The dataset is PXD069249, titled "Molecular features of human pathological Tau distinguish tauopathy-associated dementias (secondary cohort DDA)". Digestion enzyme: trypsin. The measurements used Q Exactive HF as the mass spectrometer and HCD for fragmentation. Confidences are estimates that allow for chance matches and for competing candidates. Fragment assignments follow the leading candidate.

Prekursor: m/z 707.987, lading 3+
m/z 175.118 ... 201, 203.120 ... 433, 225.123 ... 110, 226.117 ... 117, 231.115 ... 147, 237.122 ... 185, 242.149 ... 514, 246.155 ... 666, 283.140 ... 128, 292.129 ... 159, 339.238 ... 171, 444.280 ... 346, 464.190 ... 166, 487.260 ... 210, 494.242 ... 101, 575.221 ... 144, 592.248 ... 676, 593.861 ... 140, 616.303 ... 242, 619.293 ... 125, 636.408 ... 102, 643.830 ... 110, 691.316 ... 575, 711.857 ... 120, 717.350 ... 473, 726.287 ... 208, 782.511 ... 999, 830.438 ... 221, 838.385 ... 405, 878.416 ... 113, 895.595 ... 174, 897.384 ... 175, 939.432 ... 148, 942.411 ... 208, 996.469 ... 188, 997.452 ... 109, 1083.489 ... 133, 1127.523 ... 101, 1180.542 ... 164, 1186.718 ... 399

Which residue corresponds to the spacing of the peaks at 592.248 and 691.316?
Measured gap 99.068 versus residue mass 99.068: a match to valine (V).

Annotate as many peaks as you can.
{"175.118": "y1 +R", "246.155": "y2 +A", "464.190": "y4 +CD", "592.248": "y5 +Q", "691.316": "y6 +V", "838.385": "y7 +F", "939.432": "y8 +T", "1083.489": "y10 +SG", "1180.542": "y11 +P", "283.140": "b3 +GPQ", "942.411": "b8", "575.221": "y5-NH3", "878.416": "b8-CH4SO"}

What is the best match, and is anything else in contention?
#1 GPQLFHM(ox)DPSGTFVQCDAR (confidence 0.99)
Probably co-isolated: MVSGFIPLKPTVK (2+), giving b2 231.115, y4 444.280, y7 782.511, y8 895.595, y11 1186.718